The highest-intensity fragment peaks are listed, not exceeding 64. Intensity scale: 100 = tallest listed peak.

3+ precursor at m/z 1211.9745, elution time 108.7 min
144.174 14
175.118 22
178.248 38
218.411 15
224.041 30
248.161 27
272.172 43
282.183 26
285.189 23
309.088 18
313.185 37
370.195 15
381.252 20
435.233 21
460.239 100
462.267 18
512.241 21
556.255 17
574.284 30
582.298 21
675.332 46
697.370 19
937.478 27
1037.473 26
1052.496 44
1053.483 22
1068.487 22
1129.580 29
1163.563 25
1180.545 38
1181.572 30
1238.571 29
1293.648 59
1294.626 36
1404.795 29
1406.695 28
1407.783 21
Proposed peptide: AGALLGIGISASGVHDGEVEPALLLLQDYVTNPDTK - 90%
Molecular formula: C161H261N41O54
Calculated mass: 3632.8938 Da
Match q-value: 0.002
Neutral mass: 3632.902 Da
Fragment assignments:
248.161 y2
282.183 internal PAL
313.185 b4
460.239 y4
574.284 y5
675.332 y6
937.478 y8
1052.496 y9
1180.545 y10
1293.648 y11
1406.695 y12

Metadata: The sample: organism: Saccharomyces cerevisiae. enzyme=trypsin. Precursor fragmentation: HCD.